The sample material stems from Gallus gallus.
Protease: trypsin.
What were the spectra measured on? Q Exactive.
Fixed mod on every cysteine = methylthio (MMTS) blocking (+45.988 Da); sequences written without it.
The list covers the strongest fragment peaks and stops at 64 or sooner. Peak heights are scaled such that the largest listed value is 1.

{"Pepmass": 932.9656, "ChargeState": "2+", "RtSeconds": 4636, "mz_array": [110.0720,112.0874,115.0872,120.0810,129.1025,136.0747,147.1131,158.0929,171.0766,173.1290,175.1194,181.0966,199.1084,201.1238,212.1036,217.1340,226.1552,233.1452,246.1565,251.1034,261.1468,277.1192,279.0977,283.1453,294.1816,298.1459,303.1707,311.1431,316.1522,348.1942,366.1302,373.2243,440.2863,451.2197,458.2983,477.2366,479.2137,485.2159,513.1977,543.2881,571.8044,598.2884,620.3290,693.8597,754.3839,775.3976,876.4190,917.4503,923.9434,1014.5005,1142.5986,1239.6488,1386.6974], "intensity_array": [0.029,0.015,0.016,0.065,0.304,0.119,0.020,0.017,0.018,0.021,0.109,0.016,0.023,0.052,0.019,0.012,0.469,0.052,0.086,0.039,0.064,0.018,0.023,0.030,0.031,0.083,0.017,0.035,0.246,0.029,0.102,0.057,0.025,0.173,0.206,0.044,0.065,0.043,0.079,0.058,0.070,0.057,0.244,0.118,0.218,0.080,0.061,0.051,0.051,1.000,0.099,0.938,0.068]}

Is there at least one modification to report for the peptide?
No, none.

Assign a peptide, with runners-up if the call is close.
ISDYFPKPYPNPEAAR
Match probability: 0.99

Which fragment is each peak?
[(112.0874, "R-NH3 immonium"), (120.0810, "F immonium"), (136.0747, "Y immonium"), (158.0929, "y1-NH3"), (173.1290, "a2"), (175.1194, "y1"), (201.1238, "b2"), (212.1036, "internal PN"), (226.1552, "internal PK"), (246.1565, "y2"), (251.1034, "internal DY-CO"), (279.0977, "internal DY"), (316.1522, "b3"), (366.1302, "internal SDY"), (373.2243, "internal FPK"), (451.2197, "a4"), (479.2137, "b4"), (513.1977, "internal SDYF"), (543.2881, "y5"), (571.8044, "y10²⁺"), (620.3290, "y11²⁺"), (693.8597, "y12²⁺"), (754.3839, "y7"), (775.3976, "y13²⁺"), (876.4190, "y15²⁺"), (917.4503, "y8"), (1014.5005, "y9"), (1142.5986, "y10"), (1239.6488, "y11")]

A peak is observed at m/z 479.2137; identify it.
The ion observed at m/z 479.2137 is b4. It represents the first 4 residues (ISDY), charge 1+.

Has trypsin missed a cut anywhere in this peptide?
Zero missed sites.

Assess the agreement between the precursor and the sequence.
The calculated m/z is 932.9651, so the error is +0.6 ppm.